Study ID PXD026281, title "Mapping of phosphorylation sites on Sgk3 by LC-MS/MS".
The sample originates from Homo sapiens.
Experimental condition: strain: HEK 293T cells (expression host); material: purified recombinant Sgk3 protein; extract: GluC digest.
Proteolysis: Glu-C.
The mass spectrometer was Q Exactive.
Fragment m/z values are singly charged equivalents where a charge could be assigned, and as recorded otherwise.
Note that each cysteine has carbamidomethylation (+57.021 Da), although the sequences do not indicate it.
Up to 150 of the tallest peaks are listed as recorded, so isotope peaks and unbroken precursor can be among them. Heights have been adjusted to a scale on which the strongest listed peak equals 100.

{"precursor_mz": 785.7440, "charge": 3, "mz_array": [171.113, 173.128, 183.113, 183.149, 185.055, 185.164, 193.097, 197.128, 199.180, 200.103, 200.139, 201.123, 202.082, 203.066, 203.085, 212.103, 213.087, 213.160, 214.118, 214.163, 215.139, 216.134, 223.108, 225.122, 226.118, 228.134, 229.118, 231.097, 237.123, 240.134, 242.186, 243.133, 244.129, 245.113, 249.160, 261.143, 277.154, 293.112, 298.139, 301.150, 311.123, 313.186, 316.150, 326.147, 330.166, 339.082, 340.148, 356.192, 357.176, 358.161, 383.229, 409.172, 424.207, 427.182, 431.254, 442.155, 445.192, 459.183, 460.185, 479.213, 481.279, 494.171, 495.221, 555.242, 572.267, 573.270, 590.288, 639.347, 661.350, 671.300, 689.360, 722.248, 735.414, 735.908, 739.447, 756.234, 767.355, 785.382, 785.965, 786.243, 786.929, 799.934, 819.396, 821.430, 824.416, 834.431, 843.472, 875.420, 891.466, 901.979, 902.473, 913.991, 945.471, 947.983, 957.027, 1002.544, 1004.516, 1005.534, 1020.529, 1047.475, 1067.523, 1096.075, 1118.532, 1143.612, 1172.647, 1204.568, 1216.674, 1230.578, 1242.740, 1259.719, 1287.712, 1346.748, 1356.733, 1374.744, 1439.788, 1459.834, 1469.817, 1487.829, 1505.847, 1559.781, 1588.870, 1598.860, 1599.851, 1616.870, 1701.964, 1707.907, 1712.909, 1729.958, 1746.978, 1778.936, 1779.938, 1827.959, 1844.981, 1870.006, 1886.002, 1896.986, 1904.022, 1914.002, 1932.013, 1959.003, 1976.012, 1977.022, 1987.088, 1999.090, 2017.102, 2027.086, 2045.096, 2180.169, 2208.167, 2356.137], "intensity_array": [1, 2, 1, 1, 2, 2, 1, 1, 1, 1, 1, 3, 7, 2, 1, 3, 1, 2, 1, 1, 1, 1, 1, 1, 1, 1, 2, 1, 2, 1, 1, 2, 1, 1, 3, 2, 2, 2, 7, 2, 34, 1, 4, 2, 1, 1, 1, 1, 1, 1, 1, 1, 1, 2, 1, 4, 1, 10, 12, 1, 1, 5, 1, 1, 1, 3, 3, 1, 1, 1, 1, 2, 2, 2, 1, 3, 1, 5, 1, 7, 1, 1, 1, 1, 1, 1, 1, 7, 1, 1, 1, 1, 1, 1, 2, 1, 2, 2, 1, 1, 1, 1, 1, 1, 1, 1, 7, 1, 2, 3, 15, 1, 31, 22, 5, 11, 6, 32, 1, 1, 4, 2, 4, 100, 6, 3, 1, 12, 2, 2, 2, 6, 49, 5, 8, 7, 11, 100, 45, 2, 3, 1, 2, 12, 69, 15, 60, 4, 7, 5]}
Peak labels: 173.128: internal LS-CO; 183.113: internal LS-H2O; 185.055: internal DS-H2O; 197.128: internal TL-H2O; 200.103: internal QA; 200.139: internal AK; 201.123: internal LS; 203.066: internal DS; 215.139: internal TL; 225.122: internal IE-H2O; 229.118: internal ID; 243.133: internal IE; 249.160: internal LY-CO; 277.154: internal LY; 293.112: y2-H2O+; 298.139: internal IDS-H2O; 301.150: internal TQA; 311.123: y2+; 316.150: internal IDS; 330.166: internal SIE; 340.148: internal EID-H2O; 358.161: internal EID; 424.207: y3+; 445.192: internal EIDS; 479.213: internal DSLY; 735.414: b14-H2O++; 735.908: b14-NH3++; 799.934: b15-H2O++; 913.991: b17-H2O++; 1096.075: b20-NH3++; 1216.674: b11+; 1259.719: a12+; 1287.712: b12+; 1346.748: a13+; 1356.733: b13-H2O+; 1374.744: b13+; 1459.834: a14+; 1469.817: b14-H2O+; 1487.829: b14+; 1588.870: a15+; 1598.860: b15-H2O+; 1599.851: b15-NH3+; 1616.870: b15+; 1701.964: a16+; 1729.958: b16+; 1827.959: b17-NH3+; 1844.981: b17+; 1904.022: a18+; 1914.002: b18-H2O+; 1932.013: b18+; 2017.102: a19+; 2027.086: b19-H2O+; 2045.096: b19+; 2180.169: a20+; 2208.167: b20+
Suggested sequence: RAKRTLSSSTQASIEIDSLYE
Chance of being right: 99%
Other candidates: -
Mods: none | Error: +1.0 ppm | Explained intensity: 78% | Bond coverage: 10 of 20 | Observed mass: 2354.210 Da